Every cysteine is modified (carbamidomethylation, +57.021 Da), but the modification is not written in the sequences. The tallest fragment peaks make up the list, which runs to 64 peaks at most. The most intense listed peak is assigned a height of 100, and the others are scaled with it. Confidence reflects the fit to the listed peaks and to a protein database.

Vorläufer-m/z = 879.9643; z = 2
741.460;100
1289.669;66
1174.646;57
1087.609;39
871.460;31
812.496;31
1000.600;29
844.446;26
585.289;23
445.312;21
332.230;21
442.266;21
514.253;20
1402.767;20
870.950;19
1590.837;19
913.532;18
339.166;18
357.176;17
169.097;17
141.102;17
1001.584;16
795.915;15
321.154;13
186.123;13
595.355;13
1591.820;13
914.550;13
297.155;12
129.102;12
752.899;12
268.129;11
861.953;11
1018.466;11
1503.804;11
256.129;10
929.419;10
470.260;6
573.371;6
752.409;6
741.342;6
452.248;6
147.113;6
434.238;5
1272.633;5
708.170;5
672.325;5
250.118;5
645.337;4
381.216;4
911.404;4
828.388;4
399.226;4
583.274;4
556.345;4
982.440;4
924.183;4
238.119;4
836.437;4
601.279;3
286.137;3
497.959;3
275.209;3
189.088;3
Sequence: APSTLDSSSTAPAQLGKK
Estimated confidence: 0.99
Could also be: -
Formula: C74H127N21O28
Mass error: -1.1 ppm
Organism: Homo sapiens
Fragment matches: 741.46 (y7) | 1289.67 (y13) | 1174.65 (y12) | 1087.61 (y11) | 871.46 (precursor-NH3 2+) | 812.50 (y8) | 844.45 (y17 2+) | 585.29 (b6) | 445.31 (y4) | 332.23 (y3) | 442.27 (a5) | 514.25 (PSTLD internal) | 1402.77 (y14) | 870.95 (precursor-H2O 2+) | 1590.84 (y16) | 913.53 (y9) | 339.17 (b4-H2O) | 357.18 (b4) | 169.10 (b2) | 141.10 (a2) | 795.92 (y16 2+) | 186.12 (GK internal) | 595.36 (PAQLGK internal) | 297.16 (PAQ internal) | 129.10 (y1-H2O) | 268.13 (PST-H2O internal) | 1018.47 (b11) | 1503.80 (y15) | 256.13 (b3) | 929.42 (b10-H2O) | 470.26 (b5) | 573.37 (y5) | 752.41 (y15 2+) | 741.34 (b8-H2O) | 452.25 (b5-H2O) | 147.11 (y1) | 1272.63 (y13-NH3) | 672.33 (b7) | 645.34 (y13 2+) | 399.23 (PSTL internal) | 556.35 (y5-NH3) | 238.12 (b3-H2O) | 601.28 (PSTLDS internal) | 286.14 (PST internal) | 275.21 (y2) | 189.09 (ST internal)

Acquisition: The sample was sourced from Homo sapiens. Fragmentation used: HCD.